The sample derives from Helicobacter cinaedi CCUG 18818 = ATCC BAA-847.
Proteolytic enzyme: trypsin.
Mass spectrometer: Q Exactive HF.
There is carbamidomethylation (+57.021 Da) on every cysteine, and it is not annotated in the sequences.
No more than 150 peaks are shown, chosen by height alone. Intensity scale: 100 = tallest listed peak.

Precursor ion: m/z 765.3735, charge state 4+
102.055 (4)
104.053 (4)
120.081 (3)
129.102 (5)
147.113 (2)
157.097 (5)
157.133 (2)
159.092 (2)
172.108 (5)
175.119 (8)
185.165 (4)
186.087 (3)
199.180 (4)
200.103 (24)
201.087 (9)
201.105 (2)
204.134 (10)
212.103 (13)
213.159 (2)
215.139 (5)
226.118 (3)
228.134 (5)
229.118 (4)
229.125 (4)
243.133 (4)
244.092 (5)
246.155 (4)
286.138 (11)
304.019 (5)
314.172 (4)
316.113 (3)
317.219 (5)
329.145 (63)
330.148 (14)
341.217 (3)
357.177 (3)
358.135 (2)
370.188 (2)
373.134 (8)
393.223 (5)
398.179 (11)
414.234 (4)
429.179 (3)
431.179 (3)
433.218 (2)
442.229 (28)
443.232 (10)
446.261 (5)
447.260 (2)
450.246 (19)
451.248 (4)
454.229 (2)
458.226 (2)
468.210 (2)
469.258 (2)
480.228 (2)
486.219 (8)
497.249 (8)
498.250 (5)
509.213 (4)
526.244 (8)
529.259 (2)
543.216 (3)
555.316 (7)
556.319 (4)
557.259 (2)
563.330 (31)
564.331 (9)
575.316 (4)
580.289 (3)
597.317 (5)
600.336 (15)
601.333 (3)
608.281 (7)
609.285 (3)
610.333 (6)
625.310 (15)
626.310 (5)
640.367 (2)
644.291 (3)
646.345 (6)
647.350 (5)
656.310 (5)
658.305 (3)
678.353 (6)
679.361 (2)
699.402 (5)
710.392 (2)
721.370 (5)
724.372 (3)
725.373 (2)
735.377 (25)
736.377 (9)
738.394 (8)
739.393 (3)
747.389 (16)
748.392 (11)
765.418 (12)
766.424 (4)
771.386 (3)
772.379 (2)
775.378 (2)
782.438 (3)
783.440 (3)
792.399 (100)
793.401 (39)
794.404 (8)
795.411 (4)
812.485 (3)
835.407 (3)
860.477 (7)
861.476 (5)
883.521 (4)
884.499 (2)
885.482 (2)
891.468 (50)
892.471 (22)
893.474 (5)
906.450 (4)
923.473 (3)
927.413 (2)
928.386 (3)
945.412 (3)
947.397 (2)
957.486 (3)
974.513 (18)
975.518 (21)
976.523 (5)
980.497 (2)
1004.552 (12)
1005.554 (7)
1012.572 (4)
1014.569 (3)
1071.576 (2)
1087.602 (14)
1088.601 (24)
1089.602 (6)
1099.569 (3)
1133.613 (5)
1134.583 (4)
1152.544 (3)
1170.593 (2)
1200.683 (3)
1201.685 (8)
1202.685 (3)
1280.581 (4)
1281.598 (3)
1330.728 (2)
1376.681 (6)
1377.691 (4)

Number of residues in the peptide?
Residue count: 31.

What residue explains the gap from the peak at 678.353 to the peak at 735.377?
The gap amounts to 57.024; the matching residue is glycine (G) at residue mass 57.021.

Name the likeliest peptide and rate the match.
GAPNWVLNAGQGDMSAIGDAEIVGGDLGFAR
Estimated confidence: 0.99

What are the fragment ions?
[(102.055, "immonium E"), (104.053, "immonium M"), (120.081, "immonium F"), (129.102, "VG-CO internal"), (157.097, "VG internal"), (159.092, "immonium W"), (175.119, "y1"), (185.165, "VL-CO internal"), (186.087, "NA internal"), (201.087, "AE internal"), (212.103, "PN internal"), (213.159, "VL internal"), (215.139, "EI-CO internal"), (226.118, "b3"), (228.134, "LN internal"), (229.118, "DL internal"), (243.133, "EI internal"), (244.092, "GDA internal"), (246.155, "y2"), (286.138, "IGD internal"), (314.172, "AEI internal"), (316.113, "DAE internal"), (329.145, "VGGD internal"), (330.148, "VGGD internal iso1"), (357.177, "AIGD internal"), (358.135, "GQGD internal"), (373.134, "GDAE internal"), (393.223, "y3"), (398.179, "PNW internal"), (433.218, "y4-NH3"), (450.246, "y4"), (451.248, "y4 iso1"), (497.249, "PNWV internal"), (498.250, "PNWV internal iso1"), (509.213, "b5-NH3"), (526.244, "b5"), (563.330, "y5"), (564.331, "y5 iso1"), (597.317, "a6"), (608.281, "b6-NH3"), (609.285, "b6-NH3 iso1"), (610.333, "PNWVL internal"), (625.310, "b6"), (626.310, "b6 iso1"), (678.353, "y6"), (679.361, "y6 iso1"), (721.370, "b7-NH3"), (724.372, "PNWVLN internal"), (725.373, "PNWVLN internal iso1"), (735.377, "y7"), (736.377, "y7 iso1"), (738.394, "b7"), (739.393, "b7 iso1"), (775.378, "y8-NH3"), (792.399, "y8"), (793.401, "y8 iso1"), (794.404, "y8 iso2"), (795.411, "y8 iso3"), (835.407, "b8-NH3"), (891.468, "y9"), (892.471, "y9 iso1"), (893.474, "y9 iso2"), (906.450, "b9-NH3"), (923.473, "b9"), (980.497, "b10"), (1004.552, "y10"), (1005.554, "y10 iso1"), (1376.681, "y14"), (1377.691, "y14 iso1")]
Likely co-fragmented peptide: LIQDGIGTSVDAIEAIVPQIDK (3+), giving y1 147.113, y5 600.336, b6 640.367, y6 699.402, y7 812.485, y8 883.521, y9 1012.572, b11 1099.569, b12 1170.593